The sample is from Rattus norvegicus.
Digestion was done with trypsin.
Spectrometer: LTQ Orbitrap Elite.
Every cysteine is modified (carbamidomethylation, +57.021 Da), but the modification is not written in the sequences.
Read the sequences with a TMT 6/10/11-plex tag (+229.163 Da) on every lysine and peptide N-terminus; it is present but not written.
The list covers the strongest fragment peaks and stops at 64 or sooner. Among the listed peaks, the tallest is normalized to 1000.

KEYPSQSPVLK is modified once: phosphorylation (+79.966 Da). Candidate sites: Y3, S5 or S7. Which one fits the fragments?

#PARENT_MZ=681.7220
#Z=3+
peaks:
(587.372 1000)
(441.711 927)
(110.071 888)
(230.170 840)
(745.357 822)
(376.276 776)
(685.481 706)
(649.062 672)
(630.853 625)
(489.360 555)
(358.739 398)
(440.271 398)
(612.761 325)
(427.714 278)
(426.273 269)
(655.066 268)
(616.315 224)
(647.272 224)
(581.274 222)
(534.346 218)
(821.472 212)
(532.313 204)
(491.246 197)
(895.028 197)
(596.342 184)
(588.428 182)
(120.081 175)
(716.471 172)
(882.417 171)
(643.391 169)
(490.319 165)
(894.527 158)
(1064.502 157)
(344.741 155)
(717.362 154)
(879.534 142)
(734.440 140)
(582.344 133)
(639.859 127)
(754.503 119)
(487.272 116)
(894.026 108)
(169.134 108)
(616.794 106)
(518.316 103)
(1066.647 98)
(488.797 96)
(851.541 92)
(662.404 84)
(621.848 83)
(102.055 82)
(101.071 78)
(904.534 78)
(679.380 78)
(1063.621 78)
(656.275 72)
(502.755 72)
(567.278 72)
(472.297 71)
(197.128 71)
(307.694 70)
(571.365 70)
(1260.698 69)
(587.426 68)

A modification at S7 accounts for b5^2+ at 532.313, b6^2+ at 596.342 and b5 at 1063.621, whereas one at S5 does not. ion(s): b3^2+ at 440.271, b5^2+ at 532.313 and b6^2+ at 596.342 | fits: S7 | does not fit: Y3. The modified site is S7, giving KEYPSQS(ph)PVLK.

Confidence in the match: very high, 99%
What each peak is: 230.170: cleaved tag, 376.276: y1, 685.481: y4, 649.062: prec-H3PO4^3+, 630.853: b7-H3PO4^2+, 489.360: y2, 358.739: b2^2+, 440.271: b3^2+, 532.313: b5^2+, 596.342: b6^2+, 588.428: y3, 716.471: b2, 879.534: b3, 754.503: y5-H3PO4, 1066.647: y8-H3PO4, 488.797: b4^2+, 851.541: a3, 102.055: imm(E), 101.071: imm(Q), 679.380: b8-H3PO4^2+, 1063.621: b5, 1260.698: b7-H3PO4, 587.426: b1